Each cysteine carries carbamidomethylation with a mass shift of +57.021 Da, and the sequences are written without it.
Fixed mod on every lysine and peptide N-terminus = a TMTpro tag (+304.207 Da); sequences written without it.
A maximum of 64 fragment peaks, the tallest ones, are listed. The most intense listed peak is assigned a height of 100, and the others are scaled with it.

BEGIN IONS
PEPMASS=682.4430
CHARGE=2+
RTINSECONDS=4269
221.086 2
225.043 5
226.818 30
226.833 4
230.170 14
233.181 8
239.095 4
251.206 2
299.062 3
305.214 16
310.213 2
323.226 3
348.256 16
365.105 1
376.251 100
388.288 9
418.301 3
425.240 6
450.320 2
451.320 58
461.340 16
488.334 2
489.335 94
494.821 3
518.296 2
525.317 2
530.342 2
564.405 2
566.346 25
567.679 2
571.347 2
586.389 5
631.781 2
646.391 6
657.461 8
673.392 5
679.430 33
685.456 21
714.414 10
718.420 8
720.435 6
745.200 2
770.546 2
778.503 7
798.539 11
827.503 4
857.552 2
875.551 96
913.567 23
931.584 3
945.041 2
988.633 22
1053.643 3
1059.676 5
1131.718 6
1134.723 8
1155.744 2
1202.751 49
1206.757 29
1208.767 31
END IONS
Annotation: {"305.214": "intact tag", "310.213": "internal LPV", "348.256": "a1", "376.251": "b1", "425.240": "internal PVLD", "451.320": "y1", "461.340": "a2", "489.335": "b2", "494.821": "y6++", "566.346": "y2", "586.389": "b3", "657.461": "a4", "679.430": "y3", "685.456": "b4", "770.546": "a5", "778.503": "y4", "798.539": "b5", "875.551": "y5", "913.567": "b6", "988.633": "y6"}
Top candidate: ALPVLDK, 0.99
Modifications: only the fixed ones
Chemical formula: C51[13C]14H112N10[15N]4O16
Bonds covered: 6 of 6
Neutral mass: 1362.871 Da

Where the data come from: Proteolytic enzyme: trypsin. Spectrometer: Orbitrap Fusion Lumos.